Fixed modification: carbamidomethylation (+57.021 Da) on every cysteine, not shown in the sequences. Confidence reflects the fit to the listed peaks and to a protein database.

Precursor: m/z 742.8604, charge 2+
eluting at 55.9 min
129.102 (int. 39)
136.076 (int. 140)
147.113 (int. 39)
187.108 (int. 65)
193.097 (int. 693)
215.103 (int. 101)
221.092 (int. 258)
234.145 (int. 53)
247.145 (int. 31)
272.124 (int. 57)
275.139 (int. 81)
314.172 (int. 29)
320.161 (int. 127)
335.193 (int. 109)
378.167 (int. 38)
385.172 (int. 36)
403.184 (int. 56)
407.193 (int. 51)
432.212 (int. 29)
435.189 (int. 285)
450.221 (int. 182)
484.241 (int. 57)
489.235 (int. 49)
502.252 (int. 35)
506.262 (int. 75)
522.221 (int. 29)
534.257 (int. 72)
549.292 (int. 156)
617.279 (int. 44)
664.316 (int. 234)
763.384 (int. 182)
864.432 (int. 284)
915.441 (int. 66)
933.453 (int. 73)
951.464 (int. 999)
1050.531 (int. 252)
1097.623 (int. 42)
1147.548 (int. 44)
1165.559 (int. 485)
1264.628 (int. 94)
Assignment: GYVDVSTVDVDTSK, confident, 99%
Explained intensity: 91% | Cleavages seen: 12 of 13 | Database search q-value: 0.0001 | Observed mass: 1483.706 Da | Residues whose order the peaks leave open: G1-Y2
Fragment matches:
  129.10 y1-H2O
  136.08 Imm-Y
  147.11 y1
  187.11 internal-VS
  193.10 a2
  215.10 internal-VD
  221.09 b2
  234.15 y2
  314.17 internal-VDV
  320.16 b3
  335.19 y3
  378.17 internal-YVD
  403.18 internal-DVST
  407.19 a4
  432.21 y4-H2O
  435.19 b4
  450.22 y4
  506.26 a5
  534.26 b5
  549.29 y5
  664.32 y6
  763.38 y7
  864.43 y8
  933.45 y9-H2O
  951.46 y9
  1050.53 y10
  1147.55 y11-H2O
  1165.56 y11
  1264.63 y12

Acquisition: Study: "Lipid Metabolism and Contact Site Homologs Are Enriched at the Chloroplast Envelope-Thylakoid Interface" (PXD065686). Organism: Lathyrus oleraceus. Recorded for this sample: material: chloroplast membrane fraction; extract: sucrose gradient membrane fraction, in-gel tryptic digest. The protease here was trypsin. The measurements were made on Orbitrap Eclipse.